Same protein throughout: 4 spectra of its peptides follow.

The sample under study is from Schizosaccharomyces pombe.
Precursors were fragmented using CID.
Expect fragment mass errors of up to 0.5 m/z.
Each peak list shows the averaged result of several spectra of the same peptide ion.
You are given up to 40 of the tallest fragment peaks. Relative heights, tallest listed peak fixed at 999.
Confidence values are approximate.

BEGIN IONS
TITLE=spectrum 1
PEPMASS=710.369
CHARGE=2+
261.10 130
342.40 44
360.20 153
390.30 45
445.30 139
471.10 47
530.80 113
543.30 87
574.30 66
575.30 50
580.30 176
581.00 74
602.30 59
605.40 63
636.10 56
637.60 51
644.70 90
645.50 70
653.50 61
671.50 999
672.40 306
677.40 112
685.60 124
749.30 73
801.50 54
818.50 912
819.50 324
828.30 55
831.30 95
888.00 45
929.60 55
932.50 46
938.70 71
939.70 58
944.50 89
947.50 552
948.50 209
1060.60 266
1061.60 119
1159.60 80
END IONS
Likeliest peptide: MEVLEFPEAARK
Chance of being right: 99%
Competing matches: nothing close
Fragment annotation:
261.10	b2
360.20	b3
445.30	y4
530.80	y9 2+
580.30	y10 2+
602.30	b5
653.50	y6-H2O
671.50	y6
672.40	y6 13C
749.30	b6
801.50	y7-NH3
818.50	y7
819.50	y7 13C
828.30	b7-H2O
929.60	y8-H2O
947.50	y8
948.50	y8 13C
1060.60	y9
1061.60	y9 13C
1159.60	y10

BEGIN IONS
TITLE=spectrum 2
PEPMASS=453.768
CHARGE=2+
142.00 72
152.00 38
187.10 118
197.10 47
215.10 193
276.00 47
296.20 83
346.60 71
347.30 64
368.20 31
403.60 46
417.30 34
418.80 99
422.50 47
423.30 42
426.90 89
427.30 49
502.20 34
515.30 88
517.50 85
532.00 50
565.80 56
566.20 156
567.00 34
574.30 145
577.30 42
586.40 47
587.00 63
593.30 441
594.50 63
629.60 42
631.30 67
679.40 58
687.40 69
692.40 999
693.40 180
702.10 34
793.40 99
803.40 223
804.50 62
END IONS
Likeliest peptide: LTVFVAEK
Chance of being right: 99%
Competing matches: nothing close
Fragment annotation:
187.10	a2
197.10	b2-H2O
215.10	b2
276.00	y2
296.20	b3-H2O
347.30	y3
593.30	y5
631.30	b6
692.40	y6
693.40	y6 13C
793.40	y7

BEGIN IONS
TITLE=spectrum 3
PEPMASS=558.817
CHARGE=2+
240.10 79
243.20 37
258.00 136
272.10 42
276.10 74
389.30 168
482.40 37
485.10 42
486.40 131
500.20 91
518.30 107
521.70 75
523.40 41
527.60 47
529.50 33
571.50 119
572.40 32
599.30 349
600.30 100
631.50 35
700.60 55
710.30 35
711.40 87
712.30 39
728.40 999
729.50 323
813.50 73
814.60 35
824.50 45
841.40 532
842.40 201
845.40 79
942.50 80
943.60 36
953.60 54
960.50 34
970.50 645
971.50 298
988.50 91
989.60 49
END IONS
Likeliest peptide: RDTLIELEK
Chance of being right: 99%
Competing matches: nothing close
Fragment annotation:
272.10	b2
276.10	y2
389.30	y3
500.20	y4-H2O
518.30	y4
599.30	b5
600.30	b5 13C
710.30	b6-H2O
711.40	b6-NH3
712.30	b6-NH3 13C
728.40	b6
729.50	b6 13C
813.50	a7
824.50	b7-NH3
841.40	b7
842.40	b7 13C
845.40	y7
953.60	b8-NH3
960.50	y8
970.50	b8
971.50	b8 13C

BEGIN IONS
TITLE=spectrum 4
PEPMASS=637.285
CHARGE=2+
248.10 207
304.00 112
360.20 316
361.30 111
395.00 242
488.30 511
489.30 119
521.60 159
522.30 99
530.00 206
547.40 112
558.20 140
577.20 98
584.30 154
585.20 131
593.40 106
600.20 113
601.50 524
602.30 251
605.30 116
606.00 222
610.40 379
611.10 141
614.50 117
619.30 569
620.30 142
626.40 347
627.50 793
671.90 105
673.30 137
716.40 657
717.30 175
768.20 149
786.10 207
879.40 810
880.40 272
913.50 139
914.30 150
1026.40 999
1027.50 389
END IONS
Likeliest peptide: SC[Carbamidomethyl]FYDLQNAR
Chance of being right: 99%
Competing matches: nothing close
Fragment annotation:
248.10	b2
360.20	y3
361.30	y3 13C
395.00	b3
488.30	y4
489.30	y4 13C
558.20	b4
584.30	y5-NH3
601.50	y5
673.30	b5
716.40	y6
717.30	y6 13C
768.20	b6-H2O
786.10	b6
879.40	y7
880.40	y7 13C
914.30	b7
1026.40	y8
1027.50	y8 13C

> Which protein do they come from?
Putative leucine--tRNA ligase, cytoplasmic (lrs1, Q10490).

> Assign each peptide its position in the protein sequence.
RDTLIELEK (26-34), MEVLEFPEAARK (291-302), SCFYDLQNAR (843-852), LTVFVAEK (960-967).

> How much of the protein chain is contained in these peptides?
39 of 1111 residues, which is 4%.